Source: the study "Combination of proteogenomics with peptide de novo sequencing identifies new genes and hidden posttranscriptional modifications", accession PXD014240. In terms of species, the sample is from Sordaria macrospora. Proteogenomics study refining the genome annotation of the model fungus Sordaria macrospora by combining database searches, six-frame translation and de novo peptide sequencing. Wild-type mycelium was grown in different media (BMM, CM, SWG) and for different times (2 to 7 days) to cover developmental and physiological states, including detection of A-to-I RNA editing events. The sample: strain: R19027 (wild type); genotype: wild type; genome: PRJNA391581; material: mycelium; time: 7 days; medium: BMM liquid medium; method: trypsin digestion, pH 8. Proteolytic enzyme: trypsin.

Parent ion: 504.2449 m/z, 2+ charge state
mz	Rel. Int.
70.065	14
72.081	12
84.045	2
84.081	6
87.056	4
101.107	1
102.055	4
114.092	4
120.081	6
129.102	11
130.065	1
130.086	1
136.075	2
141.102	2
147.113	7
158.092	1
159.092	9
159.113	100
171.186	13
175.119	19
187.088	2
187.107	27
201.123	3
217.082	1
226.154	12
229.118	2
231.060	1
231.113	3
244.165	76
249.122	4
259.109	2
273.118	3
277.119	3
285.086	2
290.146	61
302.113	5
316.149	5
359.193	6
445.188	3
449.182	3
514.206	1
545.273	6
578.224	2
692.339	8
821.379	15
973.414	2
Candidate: SVEFWDPK (firm)
Elemental formula: C48H66N10O14 | Explained intensity: 74% | Bond coverage: 6 of 7 | Organism: Sordaria macrospora | Precursor neutral mass: 1006.475 Da | Termini: one end was not made by the enzyme | Order not fixed by the main ion series: S1-V2
Ion assignments:
147.11  y1
244.17  y2
359.19  y3
545.27  y4
692.34  y5
821.38  y6
187.11  b2
316.15  b3
129.10  y1-H2O
130.09  y1-NH3
226.15  y2-H2O
159.11  a2
201.12  VE-CO internal
229.12  VE internal
249.12  EF-CO internal
259.11  EF-H2O internal
277.12  EF internal
302.11  WD internal
449.18  FWD internal
578.22  EFWD internal
70.07  immonium P
72.08  immonium V
84.05  immonium E-H2O
84.08  immonium K-NH3
101.11  immonium K
102.06  immonium E
120.08  immonium F
159.09  immonium W